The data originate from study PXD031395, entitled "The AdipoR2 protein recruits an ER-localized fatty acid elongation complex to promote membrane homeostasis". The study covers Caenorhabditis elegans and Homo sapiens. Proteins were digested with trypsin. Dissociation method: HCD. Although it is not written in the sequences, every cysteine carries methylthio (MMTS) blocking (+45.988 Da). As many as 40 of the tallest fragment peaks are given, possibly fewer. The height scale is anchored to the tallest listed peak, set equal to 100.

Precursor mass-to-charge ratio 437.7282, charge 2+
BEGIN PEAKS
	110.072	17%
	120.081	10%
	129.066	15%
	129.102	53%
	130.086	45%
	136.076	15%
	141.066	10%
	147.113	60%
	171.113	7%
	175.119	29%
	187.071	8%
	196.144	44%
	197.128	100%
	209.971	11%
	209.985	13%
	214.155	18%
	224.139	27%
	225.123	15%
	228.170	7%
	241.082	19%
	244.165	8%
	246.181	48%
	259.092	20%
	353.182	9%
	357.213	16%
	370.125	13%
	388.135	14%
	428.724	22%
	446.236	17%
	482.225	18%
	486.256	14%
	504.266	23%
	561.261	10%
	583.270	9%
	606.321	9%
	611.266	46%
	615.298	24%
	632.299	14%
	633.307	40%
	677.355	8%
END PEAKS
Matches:
1. QLEEEVK - confident
Modifications: none
Calculated monoisotopic mass: 873.4444 Da
Measured neutral mass: 873.442 Da
Residues the ladder does not order: Q1-L2
Fragment assignments: y1-H2O (129.102), y1-NH3 (130.086), y1 (147.113), a2 (214.155), b2-H2O (224.139), b2-NH3 (225.123), y2-H2O (228.170), int EE-H2O (241.082), y2 (246.181), int EE (259.092), b3-H2O (353.182), y3-H2O (357.213), int EEE-H2O (370.125), int EEE (388.135), precursor-H2O^2+ (428.724), b4-H2O (482.225), y4-H2O (486.256), y4 (504.266), b5-H2O (611.266), y5-H2O (615.298), y5 (633.307)